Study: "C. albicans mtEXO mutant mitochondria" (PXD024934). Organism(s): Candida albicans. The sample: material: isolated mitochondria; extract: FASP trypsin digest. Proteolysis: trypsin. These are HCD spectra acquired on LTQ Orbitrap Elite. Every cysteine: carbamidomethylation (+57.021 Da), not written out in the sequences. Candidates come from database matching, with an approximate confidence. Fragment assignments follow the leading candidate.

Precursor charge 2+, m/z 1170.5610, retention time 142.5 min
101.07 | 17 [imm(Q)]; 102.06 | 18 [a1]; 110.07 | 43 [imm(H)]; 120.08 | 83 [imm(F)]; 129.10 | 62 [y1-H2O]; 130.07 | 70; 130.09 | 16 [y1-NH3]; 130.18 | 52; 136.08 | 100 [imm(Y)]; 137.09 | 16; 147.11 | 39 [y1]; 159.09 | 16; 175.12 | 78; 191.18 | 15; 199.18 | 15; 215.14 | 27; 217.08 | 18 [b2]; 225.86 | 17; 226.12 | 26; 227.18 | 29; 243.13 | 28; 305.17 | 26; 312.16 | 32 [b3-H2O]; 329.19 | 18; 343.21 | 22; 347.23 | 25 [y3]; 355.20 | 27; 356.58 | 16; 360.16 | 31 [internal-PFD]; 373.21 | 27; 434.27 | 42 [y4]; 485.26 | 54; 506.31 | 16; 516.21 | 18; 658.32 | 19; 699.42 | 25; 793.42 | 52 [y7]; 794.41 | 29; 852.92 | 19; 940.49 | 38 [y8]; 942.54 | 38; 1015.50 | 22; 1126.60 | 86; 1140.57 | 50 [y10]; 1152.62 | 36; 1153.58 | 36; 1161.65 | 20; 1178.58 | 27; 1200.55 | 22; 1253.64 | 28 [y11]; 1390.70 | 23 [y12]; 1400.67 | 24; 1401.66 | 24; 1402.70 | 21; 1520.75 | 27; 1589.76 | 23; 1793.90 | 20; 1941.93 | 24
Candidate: ESIAQEYEHLAEFPFDSSIK [probable, 90%]
Modifications: none | Elemental formula: C106H154N24O36 | Theoretical neutral mass: 2339.0958 Da | Precursor mass error: +5.0 ppm | Backbone bonds with an ion: 9 of 19 | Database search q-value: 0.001 | Protein's organism: Candida albicans | Stretches of unproven order: E1-S2, I3-E8, A11-E12, P14-D16, S18-I19